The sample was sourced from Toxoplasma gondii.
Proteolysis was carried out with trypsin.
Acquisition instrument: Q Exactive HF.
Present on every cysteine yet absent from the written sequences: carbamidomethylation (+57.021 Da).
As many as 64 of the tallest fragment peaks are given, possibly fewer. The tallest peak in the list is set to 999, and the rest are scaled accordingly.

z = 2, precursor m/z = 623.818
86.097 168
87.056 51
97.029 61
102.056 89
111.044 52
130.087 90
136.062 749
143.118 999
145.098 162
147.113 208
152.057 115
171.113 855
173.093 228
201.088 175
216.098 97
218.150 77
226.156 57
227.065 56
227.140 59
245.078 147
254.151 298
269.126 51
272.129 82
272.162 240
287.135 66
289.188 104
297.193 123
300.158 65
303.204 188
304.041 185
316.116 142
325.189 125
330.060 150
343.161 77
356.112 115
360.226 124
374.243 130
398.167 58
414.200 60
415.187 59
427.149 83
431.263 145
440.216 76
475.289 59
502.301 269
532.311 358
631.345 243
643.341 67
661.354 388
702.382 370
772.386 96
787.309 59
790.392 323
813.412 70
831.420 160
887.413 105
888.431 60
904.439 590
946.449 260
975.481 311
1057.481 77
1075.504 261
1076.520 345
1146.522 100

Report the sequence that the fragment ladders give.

Precursor record: m/z 623.818 | charge 2+ | neutral mass 1245.621 Da.

y fragments, read from the C-terminus, starting with one water and one proton (19.018):
y1 147.113: +128.095 = K
y 303.204: +156.091 = a gap that may be R, or G + V (this step gives no order)
y 374.243: +71.039 = A
y 475.289: +101.046 = T
y 532.311: +57.022 = G
y 661.354: +129.043 = E
y 790.392: +129.038 = E
y 904.439: +114.047 = N
y 975.481: +71.042 = A
y 1076.520: +101.039 = T
What remains between the final y ion and the whole peptide (MH+)? 170.11 = a gap that may be A + V, or G + L/I (this step gives no order)

b series read N-terminus first; origin at a proton (1.007):
b2 171.113: +170.106 = a gap that may be A + V, or G + L/I (this step gives no order)
b3 272.162: +101.049 = T

Partial sequence: [170.106]TANEEGTA[156.091]K.

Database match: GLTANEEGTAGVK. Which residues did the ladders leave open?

170.106 = GL (calculated 170.106)
156.091 = GV (calculated 156.090)
The peptide's calculated mass is 1245.620 Da.

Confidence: 0.99
Fragment ions:
L/I immonium: 86.10
N immonium: 87.06
E immonium: 102.06
y1-NH3: 130.09
a2: 143.12
int. TA-CO: 145.10
y1: 147.11
b2: 171.11
int. TA: 173.09
b3-H2O: 254.15
int. TAN-H2O: 269.13
b3: 272.16
int. TAN: 287.14
y3: 303.20
int. EEG: 316.12
b4-H2O: 325.19
y4: 374.24
b5-NH3: 440.22
y5: 475.29
y6: 532.31
y7-H2O: 643.34
y7: 661.35
y8-H2O: 772.39
y8: 790.39
y9-NH3: 887.41
y9: 904.44
y10: 975.48
y11: 1076.52